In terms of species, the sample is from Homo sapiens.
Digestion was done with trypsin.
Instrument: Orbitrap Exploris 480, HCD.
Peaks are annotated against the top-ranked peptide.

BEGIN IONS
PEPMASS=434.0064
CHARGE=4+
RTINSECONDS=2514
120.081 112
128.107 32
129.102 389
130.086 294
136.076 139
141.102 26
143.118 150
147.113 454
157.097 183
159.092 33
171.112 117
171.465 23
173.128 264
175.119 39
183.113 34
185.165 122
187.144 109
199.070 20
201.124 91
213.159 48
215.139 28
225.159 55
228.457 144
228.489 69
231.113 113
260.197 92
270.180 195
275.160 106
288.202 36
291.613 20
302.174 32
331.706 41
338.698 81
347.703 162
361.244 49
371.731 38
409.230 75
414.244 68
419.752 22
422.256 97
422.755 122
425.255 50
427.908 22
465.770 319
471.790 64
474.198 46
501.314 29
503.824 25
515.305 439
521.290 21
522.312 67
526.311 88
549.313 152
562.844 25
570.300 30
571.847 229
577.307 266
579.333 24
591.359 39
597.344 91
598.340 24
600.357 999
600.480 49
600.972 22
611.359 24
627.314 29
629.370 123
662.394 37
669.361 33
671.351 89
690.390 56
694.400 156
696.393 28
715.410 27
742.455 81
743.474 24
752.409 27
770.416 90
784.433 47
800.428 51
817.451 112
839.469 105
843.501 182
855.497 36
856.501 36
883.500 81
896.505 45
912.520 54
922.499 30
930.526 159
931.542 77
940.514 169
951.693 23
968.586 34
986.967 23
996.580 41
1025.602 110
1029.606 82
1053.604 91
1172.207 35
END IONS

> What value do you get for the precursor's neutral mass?
1731.996 Da, where the mass equals 4 times (m/z − 1.00728).

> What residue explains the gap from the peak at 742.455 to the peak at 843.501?
The step is 101.046; threonine (T) has residue mass 101.048 and matches it.

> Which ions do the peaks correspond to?
147.113 is y1, 129.102 is y1-H2O, 130.086 is y1-NH3, 577.307 is b5, 843.501 is y7, 549.313 is a5, 136.076 is Imm-Y, 629.370 is y5, 1025.602 is y9-H2O, 422.256 is y7^2+, 742.455 is y6, 414.244 is b4, 522.312 is y9^2+, 471.790 is y8^2+, 690.390 is b6, 371.731 is y6^2+, 662.394 is a6, 501.314 is y4, 611.359 is y5-H2O

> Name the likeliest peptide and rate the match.
IRGSYLTVTLQRPTK
Confidence: secure
Alternatives: none
Likely interfering peptide: VGLVIGRGGETIK (3+, m/z 433.60): 157.097 is b2, 260.197 is y2, 270.180 is b3, 361.244 is y3, 817.451 is y8, 1029.606 is y10